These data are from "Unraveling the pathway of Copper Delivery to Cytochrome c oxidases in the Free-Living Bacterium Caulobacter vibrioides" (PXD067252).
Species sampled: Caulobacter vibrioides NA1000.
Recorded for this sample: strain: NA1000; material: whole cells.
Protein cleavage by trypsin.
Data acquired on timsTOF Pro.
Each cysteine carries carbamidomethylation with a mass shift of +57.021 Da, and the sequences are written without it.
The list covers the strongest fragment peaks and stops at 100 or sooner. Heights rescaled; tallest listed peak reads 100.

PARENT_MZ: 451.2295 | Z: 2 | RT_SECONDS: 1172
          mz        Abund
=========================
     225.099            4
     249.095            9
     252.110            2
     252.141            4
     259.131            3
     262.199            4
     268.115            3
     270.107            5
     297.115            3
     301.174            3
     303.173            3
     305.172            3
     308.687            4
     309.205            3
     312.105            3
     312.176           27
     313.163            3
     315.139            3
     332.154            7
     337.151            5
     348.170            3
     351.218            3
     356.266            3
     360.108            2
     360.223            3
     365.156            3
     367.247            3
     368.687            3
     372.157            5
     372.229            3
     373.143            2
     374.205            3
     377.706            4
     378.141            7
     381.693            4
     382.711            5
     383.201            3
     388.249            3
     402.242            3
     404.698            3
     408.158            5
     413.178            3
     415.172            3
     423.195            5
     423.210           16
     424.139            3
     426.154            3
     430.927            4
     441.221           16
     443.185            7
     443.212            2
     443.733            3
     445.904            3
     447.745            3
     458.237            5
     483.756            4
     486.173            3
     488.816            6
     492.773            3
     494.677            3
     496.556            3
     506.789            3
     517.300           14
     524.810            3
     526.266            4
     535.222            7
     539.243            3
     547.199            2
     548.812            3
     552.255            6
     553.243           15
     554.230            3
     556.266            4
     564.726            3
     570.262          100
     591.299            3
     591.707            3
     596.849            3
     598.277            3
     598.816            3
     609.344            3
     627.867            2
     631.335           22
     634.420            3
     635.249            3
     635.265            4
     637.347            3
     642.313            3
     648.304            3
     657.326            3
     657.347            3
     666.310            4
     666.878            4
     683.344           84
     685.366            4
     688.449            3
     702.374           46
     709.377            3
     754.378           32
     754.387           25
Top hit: FAIEEHR (prob. 0.99)
Modifications: none; Elemental formula: C40H60N12O12; Share of listed intensity explained: 42%; Bond coverage: 5 of 6; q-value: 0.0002; Protein's organism: Caulobacter vibrioides; Neutral mass: 900.444 Da
Fragment assignments: {"y2": 312.176, "y6-H2O++": 368.687, "y3-H2O": 423.210, "y3": 441.221, "internal-AIEE": 443.212, "y4-H2O": 552.255, "y4-NH3": 553.243, "y4": 570.262, "y5-NH3": 666.310, "y5": 683.344, "y6": 754.387}